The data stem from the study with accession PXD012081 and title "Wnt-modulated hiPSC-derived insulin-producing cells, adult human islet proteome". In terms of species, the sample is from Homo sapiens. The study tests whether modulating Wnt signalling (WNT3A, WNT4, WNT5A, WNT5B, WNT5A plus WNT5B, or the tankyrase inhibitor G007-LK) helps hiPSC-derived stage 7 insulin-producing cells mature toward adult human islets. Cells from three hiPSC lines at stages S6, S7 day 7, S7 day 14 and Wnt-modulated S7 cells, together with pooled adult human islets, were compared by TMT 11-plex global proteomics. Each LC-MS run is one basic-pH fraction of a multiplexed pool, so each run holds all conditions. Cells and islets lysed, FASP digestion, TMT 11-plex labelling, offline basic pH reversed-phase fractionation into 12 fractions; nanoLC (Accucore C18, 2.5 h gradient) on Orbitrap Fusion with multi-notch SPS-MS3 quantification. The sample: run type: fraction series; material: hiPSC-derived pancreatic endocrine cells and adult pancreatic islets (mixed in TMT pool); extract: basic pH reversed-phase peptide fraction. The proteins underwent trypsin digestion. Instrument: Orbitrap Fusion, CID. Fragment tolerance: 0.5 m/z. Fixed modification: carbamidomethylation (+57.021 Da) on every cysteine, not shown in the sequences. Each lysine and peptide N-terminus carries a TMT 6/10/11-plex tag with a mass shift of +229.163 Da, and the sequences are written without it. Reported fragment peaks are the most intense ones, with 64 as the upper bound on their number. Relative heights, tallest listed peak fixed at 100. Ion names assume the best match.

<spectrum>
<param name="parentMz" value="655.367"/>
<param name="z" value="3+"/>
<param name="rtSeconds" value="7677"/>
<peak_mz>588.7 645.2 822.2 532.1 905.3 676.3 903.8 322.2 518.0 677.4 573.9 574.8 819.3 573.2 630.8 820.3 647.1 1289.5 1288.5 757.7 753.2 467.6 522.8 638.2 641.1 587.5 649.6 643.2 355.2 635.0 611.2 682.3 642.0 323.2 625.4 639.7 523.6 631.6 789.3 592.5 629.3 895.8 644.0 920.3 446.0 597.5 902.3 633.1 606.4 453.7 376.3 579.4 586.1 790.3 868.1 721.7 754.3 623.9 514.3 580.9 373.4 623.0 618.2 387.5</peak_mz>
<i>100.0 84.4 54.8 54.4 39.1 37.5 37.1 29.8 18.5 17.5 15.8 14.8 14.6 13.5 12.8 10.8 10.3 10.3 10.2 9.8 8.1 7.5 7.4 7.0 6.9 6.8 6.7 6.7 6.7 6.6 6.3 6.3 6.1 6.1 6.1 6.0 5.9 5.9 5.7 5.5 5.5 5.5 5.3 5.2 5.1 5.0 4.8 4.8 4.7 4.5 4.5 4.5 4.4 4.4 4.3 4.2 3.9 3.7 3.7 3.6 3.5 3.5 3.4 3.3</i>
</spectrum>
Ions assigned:
322.2 → y2+
579.4 → y5+
676.3 → y6+
789.3 → y7+
587.5 → b1+
532.1 → b4++
588.7 → b5++
1288.5 → b6+
645.2 → b6++
757.7 → b9++
822.2 → b10++
905.3 → a3+
677.4 → y6+ 13C
1289.5 → b6+ 13C
Peptide candidates:
#1 KWCELIPGAEFR | very high, 99%
Modifications: only the fixed ones
Molecular formula: C85[13C]8H144N20[15N]2O22S
Calculated mass: 1963.0755 Da
Intensity explained: 56%
Backbone bonds with an ion: 7 of 11
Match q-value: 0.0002
Protein: Translation initiation factor eIF2 assembly protein (CDC123, O75794)
Location: 168-179
Species: Homo sapiens
Neutral mass: 1963.079 Da